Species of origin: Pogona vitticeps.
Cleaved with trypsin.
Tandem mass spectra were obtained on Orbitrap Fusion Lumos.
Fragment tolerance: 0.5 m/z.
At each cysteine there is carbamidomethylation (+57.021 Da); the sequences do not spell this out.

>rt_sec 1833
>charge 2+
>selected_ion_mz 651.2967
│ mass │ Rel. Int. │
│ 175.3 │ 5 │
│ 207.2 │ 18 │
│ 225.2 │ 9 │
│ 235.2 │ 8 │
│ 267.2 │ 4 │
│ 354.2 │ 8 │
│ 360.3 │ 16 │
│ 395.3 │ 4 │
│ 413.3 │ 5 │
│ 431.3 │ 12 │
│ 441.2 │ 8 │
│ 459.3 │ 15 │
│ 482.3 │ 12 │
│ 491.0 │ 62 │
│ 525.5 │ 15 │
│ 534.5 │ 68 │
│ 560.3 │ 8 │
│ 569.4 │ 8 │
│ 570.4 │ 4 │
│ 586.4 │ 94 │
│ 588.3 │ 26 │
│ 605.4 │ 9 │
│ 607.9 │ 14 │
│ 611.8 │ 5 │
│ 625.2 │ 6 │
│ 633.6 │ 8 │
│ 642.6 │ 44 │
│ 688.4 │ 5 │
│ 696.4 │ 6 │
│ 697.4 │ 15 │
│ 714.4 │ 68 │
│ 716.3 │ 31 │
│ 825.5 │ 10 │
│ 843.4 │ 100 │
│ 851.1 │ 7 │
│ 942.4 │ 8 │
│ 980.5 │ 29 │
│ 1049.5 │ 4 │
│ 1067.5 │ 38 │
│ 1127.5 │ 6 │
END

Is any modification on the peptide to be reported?
No modification to report.

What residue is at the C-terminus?
Arginine, symbol R.

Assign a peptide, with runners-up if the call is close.
SFSHEQPEGQR
Est. probability: 99%
Lower-ranked matches: -

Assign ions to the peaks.
175.3 -> y1, 207.2 -> a2, 235.2 -> b2, 360.3 -> y3, 413.3 -> y7-H2O++, 431.3 -> a4, 441.2 -> b4-H2O, 459.3 -> b4, 491.0 -> y8++, 525.5 -> y9-H2O++, 534.5 -> y9++, 560.3 -> a5, 569.4 -> y5-NH3, 586.4 -> y5, 588.3 -> b5, 607.9 -> y10++, 642.6 -> precursor-H2O++, 696.4 -> y6-H2O, 697.4 -> y6-NH3, 714.4 -> y6, 716.3 -> b6, 825.5 -> y7-H2O, 843.4 -> y7, 942.4 -> b8, 980.5 -> y8, 1049.5 -> y9-H2O, 1067.5 -> y9, 1127.5 -> b10

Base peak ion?
That's y7 at m/z 843.4, in other words the last 7 residues (EQPEGQR), charge 1+.

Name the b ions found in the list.
b2, b4, b5, b6, b8 and b10.